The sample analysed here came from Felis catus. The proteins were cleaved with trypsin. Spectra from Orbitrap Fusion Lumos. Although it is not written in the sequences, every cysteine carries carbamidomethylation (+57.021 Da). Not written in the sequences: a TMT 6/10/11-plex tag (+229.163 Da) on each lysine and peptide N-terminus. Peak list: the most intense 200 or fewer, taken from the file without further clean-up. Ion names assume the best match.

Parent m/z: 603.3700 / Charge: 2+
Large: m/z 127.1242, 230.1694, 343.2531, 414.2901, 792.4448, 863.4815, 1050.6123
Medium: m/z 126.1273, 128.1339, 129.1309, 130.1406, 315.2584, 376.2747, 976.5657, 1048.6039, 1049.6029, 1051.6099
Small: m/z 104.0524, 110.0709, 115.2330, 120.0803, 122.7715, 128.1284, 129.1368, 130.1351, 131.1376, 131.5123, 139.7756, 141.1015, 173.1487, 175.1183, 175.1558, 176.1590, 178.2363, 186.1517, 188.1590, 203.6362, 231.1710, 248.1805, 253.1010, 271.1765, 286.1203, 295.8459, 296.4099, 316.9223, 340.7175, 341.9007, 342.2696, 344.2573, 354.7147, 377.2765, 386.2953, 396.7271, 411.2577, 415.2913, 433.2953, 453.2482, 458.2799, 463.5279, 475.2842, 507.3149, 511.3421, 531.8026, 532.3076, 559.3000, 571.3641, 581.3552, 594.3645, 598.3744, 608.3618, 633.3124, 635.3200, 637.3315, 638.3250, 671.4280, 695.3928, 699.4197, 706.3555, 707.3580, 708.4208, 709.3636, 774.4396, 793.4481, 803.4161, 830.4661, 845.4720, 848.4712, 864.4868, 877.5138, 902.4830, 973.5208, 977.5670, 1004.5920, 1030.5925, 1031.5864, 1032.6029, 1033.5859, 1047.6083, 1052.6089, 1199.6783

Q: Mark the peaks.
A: y1 +K = 376.2747, y2 +M = 507.3149, y3 +T = 608.3618, y4 +S = 695.3928, y5 +P = 792.4448, y5^2 = 396.7271, y6 +A = 863.4815, b1 +L = 343.2531, b2 +A = 414.2901, b3 +P = 511.3421, b4 +S = 598.3744, b5 +T = 699.4197, b6 +M = 830.4661, y5-H2O = 774.4396, y6-H2O = 845.4720, a1 = 315.2584, a2 = 386.2953, a5 = 671.4280, parent-H2O^2 = 594.3645, imm(M) = 104.0524, cleaved tag = 230.1694, reporter = 126.1273, reporter = 127.1242, reporter = 128.1284, reporter = 128.1339, reporter = 129.1309, reporter = 129.1368, reporter = 130.1351, reporter = 130.1406, reporter = 131.1376, cleaved tag M+1 = 231.1710, b1 M+1 = 344.2573, y1 M+1 = 377.2765, b2 M+1 = 415.2913, y5 M+1 = 793.4481, y6 M+1 = 864.4868

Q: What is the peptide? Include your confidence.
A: LAPSTMK [0.99]

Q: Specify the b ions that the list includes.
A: b1, b2, b3, b4, b5 and b6.

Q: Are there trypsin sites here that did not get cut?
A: Zero missed sites.

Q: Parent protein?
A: Actin alpha cardiac muscle 1 (ACTC1, A0ABI7ZQP5), residues 561 to 567; the same sequence is also encoded elsewhere (other genes: 6).